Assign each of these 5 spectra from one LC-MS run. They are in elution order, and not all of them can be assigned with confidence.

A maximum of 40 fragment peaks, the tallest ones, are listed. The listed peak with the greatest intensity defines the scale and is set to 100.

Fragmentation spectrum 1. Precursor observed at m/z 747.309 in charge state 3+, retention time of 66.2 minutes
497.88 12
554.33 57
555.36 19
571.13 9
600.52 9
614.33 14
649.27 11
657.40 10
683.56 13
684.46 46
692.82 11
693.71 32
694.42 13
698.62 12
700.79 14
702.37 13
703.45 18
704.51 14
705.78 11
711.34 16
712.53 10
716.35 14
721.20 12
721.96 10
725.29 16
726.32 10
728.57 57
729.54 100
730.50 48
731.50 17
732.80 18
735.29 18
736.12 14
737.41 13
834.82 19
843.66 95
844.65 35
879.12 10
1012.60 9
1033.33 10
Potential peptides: {"M[Oxidation]REDYDSVEQ[Deamidated]DGDEPGPQR": "speculative", "M[Oxidation]REDYDSVEQDGDEPGPQ[Deamidated]R": "speculative", "M[Oxidation]REDYDSVEQDGDEPGPQR at M+1": "speculative"}
Fragment ions (first sequence):
554.33: y5
683.56: y6
711.34: b5
1012.60: b8
571.13: b9²⁺
693.71: b11²⁺
843.66: b14²⁺
1033.33: b18²⁺
684.46: b11-H2O²⁺
555.36: y5 13C

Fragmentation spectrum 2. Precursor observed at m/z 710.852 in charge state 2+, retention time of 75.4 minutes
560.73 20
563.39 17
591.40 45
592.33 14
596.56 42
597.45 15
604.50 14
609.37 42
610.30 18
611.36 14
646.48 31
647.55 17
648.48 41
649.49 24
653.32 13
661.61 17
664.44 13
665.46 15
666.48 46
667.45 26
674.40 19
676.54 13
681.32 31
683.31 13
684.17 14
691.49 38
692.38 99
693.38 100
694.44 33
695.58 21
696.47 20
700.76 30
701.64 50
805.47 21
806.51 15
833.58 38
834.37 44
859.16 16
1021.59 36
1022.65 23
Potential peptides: {"EVAVGDSTGMARAR at M+1": "tentative"}
Fragment ions:
604.50: y5
1021.59: y10
560.73: y11²⁺
596.56: y12²⁺
701.64: prec-H2O²⁺
1022.65: y10 13C

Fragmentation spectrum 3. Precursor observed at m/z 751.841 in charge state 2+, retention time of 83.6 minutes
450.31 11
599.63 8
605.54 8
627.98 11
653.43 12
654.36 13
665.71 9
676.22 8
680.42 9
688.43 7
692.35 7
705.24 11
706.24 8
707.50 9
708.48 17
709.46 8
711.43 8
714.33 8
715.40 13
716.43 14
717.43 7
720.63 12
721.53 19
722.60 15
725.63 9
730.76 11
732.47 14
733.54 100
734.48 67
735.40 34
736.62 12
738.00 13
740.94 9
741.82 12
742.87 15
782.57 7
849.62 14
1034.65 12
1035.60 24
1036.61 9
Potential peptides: {"[Formyl]-GYGYGQGAGTLSTDK": "good"}
Monoisotopic mass: 1501.6685 Da; Cleavages seen: 7 of 14; Taxon: Homo sapiens
Fragment ions:
450.31: y4
721.53: y7
849.62: y9
1034.65: y11
599.63: y12²⁺
627.98: y13²⁺
654.36: b6
711.43: b7
782.57: b8
1035.60: b11-H2O
742.87: prec-H2O²⁺
1036.61: b11-H2O 13C

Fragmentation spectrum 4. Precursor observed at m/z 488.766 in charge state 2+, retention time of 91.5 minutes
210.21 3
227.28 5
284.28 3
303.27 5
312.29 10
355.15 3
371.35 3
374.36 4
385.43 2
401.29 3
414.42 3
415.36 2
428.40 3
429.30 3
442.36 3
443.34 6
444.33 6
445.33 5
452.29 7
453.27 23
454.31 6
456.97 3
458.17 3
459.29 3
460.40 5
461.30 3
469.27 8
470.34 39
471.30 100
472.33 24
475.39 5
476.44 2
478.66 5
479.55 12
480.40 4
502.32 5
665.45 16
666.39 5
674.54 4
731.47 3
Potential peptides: {"[Formyl]-LAVYQAGAR": "good"}
Monoisotopic mass: 975.5138 Da; Cleavages seen: 5 of 8; Taxon: Homo sapiens
Fragment ions:
303.27: y3
374.36: y4
502.32: y5
665.45: y6
312.29: b3
475.39: b4
674.54: b6
731.47: b7
284.28: a3
666.39: y6 13C

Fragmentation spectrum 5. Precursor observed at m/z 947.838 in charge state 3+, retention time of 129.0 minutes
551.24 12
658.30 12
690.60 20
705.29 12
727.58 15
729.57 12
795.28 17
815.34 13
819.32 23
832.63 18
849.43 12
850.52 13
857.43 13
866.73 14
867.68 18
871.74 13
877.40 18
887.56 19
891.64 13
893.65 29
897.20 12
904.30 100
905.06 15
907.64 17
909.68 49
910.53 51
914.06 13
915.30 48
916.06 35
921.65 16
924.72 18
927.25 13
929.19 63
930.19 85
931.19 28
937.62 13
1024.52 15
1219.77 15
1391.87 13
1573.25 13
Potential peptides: {"[Formyl]-FYKQTVNLQLQPYSLVTTLNSDLK": "tentative"}
Fragment ions:
891.64: y8
910.53: y16²⁺
1024.52: y18²⁺
795.28: b6
909.68: b7
1391.87: b11

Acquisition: In terms of species, the sample is from Homo sapiens. Experimental condition: material: carotid atherosclerotic plaque tissue; clinical group: carotid atherosclerosis; method: SDS-PAGE in-gel tryptic digest, label-free LC-MS/MS; fraction: gel band 21. Peptides were generated by digestion with trypsin. For these spectra the fragmentation method was CID. Fragment tolerance: 0.5 m/z.